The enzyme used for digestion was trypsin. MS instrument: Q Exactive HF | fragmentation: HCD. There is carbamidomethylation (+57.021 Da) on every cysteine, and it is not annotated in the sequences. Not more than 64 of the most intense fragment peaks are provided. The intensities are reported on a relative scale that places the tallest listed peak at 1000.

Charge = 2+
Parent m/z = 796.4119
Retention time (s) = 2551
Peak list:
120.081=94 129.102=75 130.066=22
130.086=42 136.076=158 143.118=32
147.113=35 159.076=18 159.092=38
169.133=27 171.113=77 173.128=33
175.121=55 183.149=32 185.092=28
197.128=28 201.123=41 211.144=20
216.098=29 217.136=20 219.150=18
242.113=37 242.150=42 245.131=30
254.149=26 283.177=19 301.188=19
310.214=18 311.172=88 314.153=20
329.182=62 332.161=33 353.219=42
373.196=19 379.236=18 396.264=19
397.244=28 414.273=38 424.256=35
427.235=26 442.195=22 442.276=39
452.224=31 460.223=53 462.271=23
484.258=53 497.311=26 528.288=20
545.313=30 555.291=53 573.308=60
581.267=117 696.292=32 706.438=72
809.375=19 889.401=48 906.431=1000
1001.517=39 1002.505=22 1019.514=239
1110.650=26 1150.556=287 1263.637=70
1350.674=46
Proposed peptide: LGASLMIPIDEYNR
Probability: 0.99
Calculated mass: 1590.8076 Da; Mass error: +1.0 ppm; Bond coverage: 11 of 13
Ion assignments:
- imm Y, 136.076
- a2, 143.118
- internal AS, 159.076
- b2, 171.113
- internal SL-CO, 173.128
- y1, 175.121
- internal IP-CO, 183.149
- internal SL, 201.123
- internal IP, 211.144
- internal GAS, 216.098
- internal LM-CO, 217.136
- b3, 242.150
- internal LM, 245.131
- a4, 301.188
- b4-H2O, 311.172
- internal SLM-H2O, 314.153
- b4, 329.182
- internal SLM, 332.161
- b5-H2O, 424.256
- y3, 452.224
- a6, 545.313
- b6-H2O, 555.291
- b6, 573.308
- y4, 581.267
- y5, 696.292
- y6, 809.375
- y7-NH3, 889.401
- y7, 906.431
- y8-H2O, 1001.517
- y8, 1019.514
- y9, 1150.556
- y10, 1263.637
- y11, 1350.674